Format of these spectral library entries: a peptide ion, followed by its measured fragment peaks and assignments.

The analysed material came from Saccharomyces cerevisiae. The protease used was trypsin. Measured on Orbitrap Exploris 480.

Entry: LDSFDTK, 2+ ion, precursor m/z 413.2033
<pre>
101.071|14
120.081|29 = immonium F
127.050|65
129.066|3
129.102|33 = y1-H2O
130.087|16 = y1-NH3
136.076|2
145.061|25
147.077|3
147.113|38 = y1
155.117|3
157.061|4
157.134|7
173.056|24
175.071|11 = internal DS-CO
183.112|27
200.139|5
201.123|37 = a2
201.145|2
203.066|10 = internal DS
207.112|14 = internal SF-CO
212.140|3
217.082|6 = internal DT
218.150|37
229.118|27 = b2
230.149|11 = y2-H2O
233.165|4
235.107|15 = internal SF
248.161|74 = y2
261.161|4
263.103|7 = internal FD
283.103|4
304.129|17
311.099|4
316.150|3 = b3
318.181|3
322.138|11
329.109|2
331.234|14
332.127|10 = internal DSF-H2O
345.177|7 = y3-H2O
350.134|13 = internal DSF
363.187|26 = y3
364.150|4 = internal FDT
375.697|3
435.224|4
447.152|2
451.184|3 = internal SFDT
465.161|9 = internal DSFD
478.305|12
492.247|2 = y4-H2O
510.254|12 = y4
548.199|3
565.334|10
566.212|6
566.338|13
579.277|7 = y5-H2O
597.287|68 = y5
652.369|13
653.368|30
653.495|3
663.358|2
694.304|25 = y6-H2O
712.314|100 = y6
</pre>
Reliability: 0.99

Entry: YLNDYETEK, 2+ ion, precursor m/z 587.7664
<pre>
110.071|1
119.049|2
129.103|4 = y1-H2O
130.086|2 = y1-NH3
136.076|100 = immonium Y
147.044|1
147.113|5 = y1
175.120|1
228.135|2 = internal LN
230.077|4 = internal ND
231.096|1 = internal ET
240.133|1
249.160|50 = a2
251.102|1 = internal DY-CO
258.145|2 = y2-H2O
276.155|4 = y2
277.155|7 = b2
279.098|1 = internal DY
293.113|2 = internal YE
343.161|2 = internal LND
348.118|1
359.191|1 = y3-H2O
377.203|12 = y3
393.141|5 = internal NDY
394.158|2 = internal YET
408.140|1 = internal DYE
461.203|1
470.214|1
488.236|3 = y4-H2O
491.180|1
506.245|8 = y4
522.182|4 = internal NDYE
569.341|1
605.223|2
623.228|2
633.327|2
669.309|14 = y5
681.285|2
734.268|1
766.331|1 = y6-H2O
784.339|10 = y6
794.352|1
863.354|1
880.368|5 = y7-H2O
881.353|8
895.410|1
898.378|52 = y7
909.342|2
994.435|3 = y8-NH3
1011.465|14 = y8
</pre>
Reliability: 0.99

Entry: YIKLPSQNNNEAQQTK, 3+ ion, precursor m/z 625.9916
<pre>
101.071|14 = immonium Q
110.072|6
110.138|4
111.304|4
129.102|66 = y1-H2O
136.076|100 = immonium Y
136.088|8
147.113|10 = y1
170.092|4
227.512|5
242.187|8 = internal IK
248.161|18 = y2
249.160|81 = a2
262.085|8
270.182|6
277.155|16 = b2
284.174|6
303.726|4
313.151|5 = internal PSQ
358.208|8 = y3-H2O
359.195|7 = y3-NH3
376.219|14 = y3
383.264|8
452.237|7
486.268|7 = y4-H2O
487.249|7 = y4-NH3
500.322|7 = b4-H2O
504.279|7 = y4
518.335|27 = b4
570.261|5
575.314|39 = y5
617.807|6
662.316|5
662.794|9
668.378|6
671.305|23 = y12-NH3²⁺
679.821|17 = y12²⁺
686.343|6 = y6-H2O
704.352|21 = y6
705.367|6
783.385|7
784.341|5
792.397|9
800.406|9 = y14²⁺
801.383|8 = y7-NH3
818.399|18 = y7
891.440|19
932.443|10 = y8
990.511|7
1029.467|6 = y9-NH3
1046.487|10 = y9
1358.608|5
1456.505|6
</pre>
Reliability: 0.99